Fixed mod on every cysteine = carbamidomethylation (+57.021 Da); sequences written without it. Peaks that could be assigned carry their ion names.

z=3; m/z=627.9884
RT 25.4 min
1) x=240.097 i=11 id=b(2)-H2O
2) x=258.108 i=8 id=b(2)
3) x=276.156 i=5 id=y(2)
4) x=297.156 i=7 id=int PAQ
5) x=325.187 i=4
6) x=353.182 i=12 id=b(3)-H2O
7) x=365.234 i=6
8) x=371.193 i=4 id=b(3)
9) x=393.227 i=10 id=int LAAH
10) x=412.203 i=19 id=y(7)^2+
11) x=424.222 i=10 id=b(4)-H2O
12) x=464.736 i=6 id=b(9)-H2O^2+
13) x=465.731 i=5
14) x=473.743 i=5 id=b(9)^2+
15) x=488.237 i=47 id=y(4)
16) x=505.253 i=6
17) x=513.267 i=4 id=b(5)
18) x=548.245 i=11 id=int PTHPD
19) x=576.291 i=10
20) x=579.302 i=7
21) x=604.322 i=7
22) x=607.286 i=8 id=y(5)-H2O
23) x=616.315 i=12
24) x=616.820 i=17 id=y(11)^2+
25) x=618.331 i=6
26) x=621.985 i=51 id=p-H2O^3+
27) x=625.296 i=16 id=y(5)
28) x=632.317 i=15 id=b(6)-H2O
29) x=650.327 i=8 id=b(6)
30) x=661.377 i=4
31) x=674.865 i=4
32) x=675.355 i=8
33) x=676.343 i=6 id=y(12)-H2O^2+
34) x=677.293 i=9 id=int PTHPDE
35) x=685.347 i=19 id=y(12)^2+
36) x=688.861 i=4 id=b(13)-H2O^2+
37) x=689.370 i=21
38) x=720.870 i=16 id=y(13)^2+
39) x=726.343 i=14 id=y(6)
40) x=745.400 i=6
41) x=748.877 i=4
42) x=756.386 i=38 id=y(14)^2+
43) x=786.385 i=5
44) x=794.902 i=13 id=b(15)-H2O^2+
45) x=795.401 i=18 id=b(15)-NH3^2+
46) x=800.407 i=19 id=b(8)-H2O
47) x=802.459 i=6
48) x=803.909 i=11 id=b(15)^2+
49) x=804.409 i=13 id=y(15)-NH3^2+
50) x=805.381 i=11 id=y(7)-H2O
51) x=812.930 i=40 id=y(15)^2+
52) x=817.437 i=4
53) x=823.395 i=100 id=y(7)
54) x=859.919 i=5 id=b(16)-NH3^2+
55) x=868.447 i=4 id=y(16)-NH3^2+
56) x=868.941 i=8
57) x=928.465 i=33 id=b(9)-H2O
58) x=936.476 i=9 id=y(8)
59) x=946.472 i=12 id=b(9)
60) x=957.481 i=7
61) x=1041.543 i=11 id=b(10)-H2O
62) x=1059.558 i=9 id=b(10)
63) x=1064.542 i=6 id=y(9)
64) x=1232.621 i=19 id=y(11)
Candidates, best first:
1. EQLAAHPAQIPTHPDEK (99%)
Modified residues: none
Calculated monoisotopic mass: 1880.9381 Da
Precursor mass error: +2.8 ppm
Share of listed intensity explained: 83%
Precursor neutral mass: 1880.943 Da
Peptide ends: one end was not made by the enzyme
Order not fixed by the main ion series: E1-Q2, P7-A8, P14-D15, E16-K17

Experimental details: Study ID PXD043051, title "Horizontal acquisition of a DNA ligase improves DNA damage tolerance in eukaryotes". Origin (species): Adineta vaga. Conditions of this sample: material: whole animal soluble protein extract. The digest was prepared with trypsin. The peptides were measured on timsTOF Pro.